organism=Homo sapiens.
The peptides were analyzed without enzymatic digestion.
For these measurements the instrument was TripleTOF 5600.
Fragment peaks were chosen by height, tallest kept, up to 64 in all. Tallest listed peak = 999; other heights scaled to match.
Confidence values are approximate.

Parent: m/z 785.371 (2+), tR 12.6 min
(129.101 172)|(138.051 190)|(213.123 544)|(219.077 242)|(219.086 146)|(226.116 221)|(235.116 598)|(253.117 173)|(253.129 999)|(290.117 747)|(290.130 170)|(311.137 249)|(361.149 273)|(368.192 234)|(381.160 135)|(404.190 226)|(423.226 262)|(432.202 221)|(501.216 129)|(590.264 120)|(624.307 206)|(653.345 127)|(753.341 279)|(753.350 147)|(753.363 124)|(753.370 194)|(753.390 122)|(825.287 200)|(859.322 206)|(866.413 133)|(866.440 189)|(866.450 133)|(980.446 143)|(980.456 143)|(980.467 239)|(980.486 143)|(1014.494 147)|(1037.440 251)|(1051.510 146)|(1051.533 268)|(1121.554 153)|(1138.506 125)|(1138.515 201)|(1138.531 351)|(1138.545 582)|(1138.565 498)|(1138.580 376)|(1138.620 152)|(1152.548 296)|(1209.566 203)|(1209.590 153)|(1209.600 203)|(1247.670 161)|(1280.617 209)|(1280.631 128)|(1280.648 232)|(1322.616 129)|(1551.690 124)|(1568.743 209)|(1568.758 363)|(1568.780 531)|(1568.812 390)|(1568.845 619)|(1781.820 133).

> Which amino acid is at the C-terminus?
It is histidine (H).

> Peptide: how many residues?
16 residues long.

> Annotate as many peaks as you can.
- 253.129: y2
- 624.307: y6
- 753.350: y7
- 866.440: y8
- 980.486: y9
- 1051.510: y10
- 1138.545: y11
- 1209.590: y12
- 1280.617: y13
- 290.117: b3
- 361.149: b4
- 590.264: b7
- 235.116: y2-H2O
- 226.116: b3-CH4SO
- 368.192: b5-CH4SO
- 501.216: b6-H2O
- 753.390: b9-CH4SO
- 753.370: prec-CH4SO²⁺

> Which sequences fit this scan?
AAM[Oxidation]AASANIENSGLPH
Assignment confidence: near certain

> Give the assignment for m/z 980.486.
Identity of m/z 980.486: y9 - the last 9 residues (NIENSGLPH), charge 1+.

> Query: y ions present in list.
y2, y6, y7, y8, y9, y10, y11, y12 and y13.

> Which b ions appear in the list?
b3, b4 and b7.